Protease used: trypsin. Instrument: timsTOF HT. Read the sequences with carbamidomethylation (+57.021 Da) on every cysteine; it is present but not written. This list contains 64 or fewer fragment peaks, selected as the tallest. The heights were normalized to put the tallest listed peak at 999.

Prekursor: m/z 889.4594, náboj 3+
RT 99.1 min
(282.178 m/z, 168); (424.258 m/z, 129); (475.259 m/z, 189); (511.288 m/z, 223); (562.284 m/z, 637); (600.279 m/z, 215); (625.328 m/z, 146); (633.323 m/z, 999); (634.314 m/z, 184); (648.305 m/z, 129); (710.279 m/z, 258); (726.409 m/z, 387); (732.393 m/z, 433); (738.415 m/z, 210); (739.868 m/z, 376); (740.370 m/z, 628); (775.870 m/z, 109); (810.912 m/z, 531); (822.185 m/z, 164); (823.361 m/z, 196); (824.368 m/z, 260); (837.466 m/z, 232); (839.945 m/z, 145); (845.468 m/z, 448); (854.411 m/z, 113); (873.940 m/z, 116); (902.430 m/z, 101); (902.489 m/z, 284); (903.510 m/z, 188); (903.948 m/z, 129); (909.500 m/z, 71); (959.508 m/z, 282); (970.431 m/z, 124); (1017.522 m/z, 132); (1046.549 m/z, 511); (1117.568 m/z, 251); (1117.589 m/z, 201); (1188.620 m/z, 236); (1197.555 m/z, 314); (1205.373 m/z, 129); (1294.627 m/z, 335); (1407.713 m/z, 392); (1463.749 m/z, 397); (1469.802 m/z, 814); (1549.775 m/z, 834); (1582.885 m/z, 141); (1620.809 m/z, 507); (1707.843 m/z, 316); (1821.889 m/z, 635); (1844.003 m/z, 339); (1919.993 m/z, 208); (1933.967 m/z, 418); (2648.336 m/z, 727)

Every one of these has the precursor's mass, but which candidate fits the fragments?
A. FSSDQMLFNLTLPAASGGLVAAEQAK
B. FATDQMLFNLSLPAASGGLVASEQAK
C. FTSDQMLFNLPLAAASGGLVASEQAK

C fits best.

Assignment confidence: firm, 99%
Fragment annotation: y6 = 633.323; b14 = 1549.775; y16 = 1469.802; y5 = 562.284; b18 = 1821.889; y11 = 1046.549; b15 = 1620.809; y8 = 845.468; y7 = 732.393; b12 = 1407.713; y16-18^2+ = 726.409; y19 = 1844.003; b11 = 1294.627; b16 = 1707.843; b10 = 1197.555; y9 = 902.489; y10 = 959.508; b6 = 710.279; y13 = 1188.620; internal PLAAAS = 511.288; y12 = 1117.589; b7 = 823.361; y4 = 475.259; y18-18^2+ = 839.945; y17 = 1582.885; internal PLAAA = 424.258; b8 = 970.431